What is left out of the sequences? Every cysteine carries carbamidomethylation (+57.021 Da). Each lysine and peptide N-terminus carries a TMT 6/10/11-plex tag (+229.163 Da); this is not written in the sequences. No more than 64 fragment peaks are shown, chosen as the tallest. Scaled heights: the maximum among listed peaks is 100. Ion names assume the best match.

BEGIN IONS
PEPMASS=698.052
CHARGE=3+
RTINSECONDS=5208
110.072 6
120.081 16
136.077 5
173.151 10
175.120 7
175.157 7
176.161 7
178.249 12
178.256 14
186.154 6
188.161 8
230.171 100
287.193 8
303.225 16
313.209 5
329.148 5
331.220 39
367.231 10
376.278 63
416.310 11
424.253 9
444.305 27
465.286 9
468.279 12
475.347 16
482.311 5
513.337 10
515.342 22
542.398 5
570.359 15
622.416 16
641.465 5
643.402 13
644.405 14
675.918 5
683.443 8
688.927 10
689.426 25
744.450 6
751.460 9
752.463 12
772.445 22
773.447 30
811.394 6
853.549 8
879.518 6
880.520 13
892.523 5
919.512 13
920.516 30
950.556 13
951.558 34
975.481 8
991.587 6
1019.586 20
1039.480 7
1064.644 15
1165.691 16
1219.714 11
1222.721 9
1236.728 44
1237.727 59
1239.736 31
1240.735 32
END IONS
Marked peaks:
- 376.278: y1 +K
- 513.337: y2 +H
- 570.359: y3 +G
- 683.443: y4 +L
- 853.549: y6 +GL
- 811.394: b5
- 1039.480: b8 +GGN
- 975.481: b8-64
- 110.072: imm(H)
- 230.171: intact tag
Ranked matches:
#1 M[+31.9898]AM[+15.9949]SLGGNVTGLLGHK, probability 40%
#2 another sequence or form, probability 60%
Precursor neutral mass: 2091.134 Da

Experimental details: Biological source: Desulfitobacterium hafniense DCB-2. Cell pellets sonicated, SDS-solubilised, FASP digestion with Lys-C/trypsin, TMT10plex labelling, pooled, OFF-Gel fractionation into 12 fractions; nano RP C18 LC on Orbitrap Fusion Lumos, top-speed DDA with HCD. Sample conditions: strain: DCB-2; material: cells; extract: OFF-Gel peptide fraction; fraction: 12. Cleaved with trypsin. The instrument in this experiment was Orbitrap Fusion Lumos; ions were fragmented by HCD.